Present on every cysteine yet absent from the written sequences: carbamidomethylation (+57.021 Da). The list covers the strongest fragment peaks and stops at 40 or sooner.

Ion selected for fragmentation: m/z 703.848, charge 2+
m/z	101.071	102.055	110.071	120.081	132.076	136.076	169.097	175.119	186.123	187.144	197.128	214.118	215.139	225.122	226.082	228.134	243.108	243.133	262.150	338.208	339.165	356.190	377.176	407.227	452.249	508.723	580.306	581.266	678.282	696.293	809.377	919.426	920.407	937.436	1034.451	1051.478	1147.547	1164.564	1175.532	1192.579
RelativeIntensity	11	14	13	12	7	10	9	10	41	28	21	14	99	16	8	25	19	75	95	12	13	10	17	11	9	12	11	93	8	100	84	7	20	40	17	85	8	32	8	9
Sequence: ELLNQLDGFDSR
Probability: 0.99
Formula: C60H95N17O22
Calculated mass: 1405.6838 Da
Source protein: 26S proteasome regulatory subunit 4 (PSMC1, P62191)
Protein positions: 311-322
Species: Homo sapiens
Order not shown by the fragments: E1-L2, G8-F9
Ion assignments: Imm-Q at 101.07 | a1 at 102.06 | Imm-F at 120.08 | y1 at 175.12 | a2 at 215.14 | b2-H2O at 225.12 | internal LN at 228.13 | internal NQ at 243.11 | b2 at 243.13 | y2 at 262.15 | b3-H2O at 338.21 | internal LNQ at 356.19 | y3 at 377.18 | b4-H2O at 452.25 | b5-H2O at 580.31 | y5 at 581.27 | y6-H2O at 678.28 | y6 at 696.29 | y7 at 809.38 | y8-H2O at 919.43 | y8-NH3 at 920.41 | y8 at 937.44 | y9-NH3 at 1034.45 | y9 at 1051.48 | y10 at 1164.56

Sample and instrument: The sample was sourced from Homo sapiens. Sample conditions: strain: HCA2-hTert; material: primary fibroblasts; genotype: wild type; treatment: heavy SILAC labeling (13C6 Arg, 13C6 Lys); time: 4 days of labeling; medium: SILAC MEM with 15% dialyzed FBS; setting: confluent quiescent culture; fraction: 3. The experiment used HCD for fragmentation.